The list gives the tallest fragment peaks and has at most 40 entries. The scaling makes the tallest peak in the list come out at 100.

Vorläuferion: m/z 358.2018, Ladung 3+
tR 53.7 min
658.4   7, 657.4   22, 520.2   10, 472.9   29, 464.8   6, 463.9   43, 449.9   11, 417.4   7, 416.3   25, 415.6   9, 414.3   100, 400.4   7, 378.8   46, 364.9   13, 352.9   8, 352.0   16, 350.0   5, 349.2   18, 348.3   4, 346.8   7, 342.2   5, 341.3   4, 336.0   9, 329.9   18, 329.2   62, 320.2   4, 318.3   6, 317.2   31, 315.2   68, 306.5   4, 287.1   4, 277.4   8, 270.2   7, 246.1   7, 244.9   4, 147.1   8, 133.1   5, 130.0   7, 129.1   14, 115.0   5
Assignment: FRSEHVAVK
Confidence in the match: very high
Molecular formula: C48H77N15O13
Calculated mass: 1071.5825 Da
Mass error: +1.0 ppm
Order taken from the database: F1-E4
Annotation: 129.1 y1-H2O, 147.1 y1, 246.1 y2, 277.4 y5 2+, 287.1 b2-NH3, 317.2 y3, 320.2 b5-H2O 2+, 329.2 b5 2+, 378.8 b6 2+, 414.3 b7 2+, 416.3 y4, 417.4 y4 isotope, 463.9 b8 2+, 520.2 b4, 657.4 b5, 658.4 b5 isotope

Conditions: Sample source (organism): Lathyrus oleraceus. The sample: strain: k-8274 (cv. Vendevil, highly responsive); material: root; treatment: Rhizobium leguminosarum bv. viciae RCAM 1026 + arbuscular mycorrhizal fungi; time: 4 weeks growth; medium: non-sterile soil. The proteins had been digested by trypsin. The measurements used LTQ Orbitrap as the mass spectrometer and CID for fragmentation. Low-resolution MS/MS; allow 0.5 m/z on fragment masses.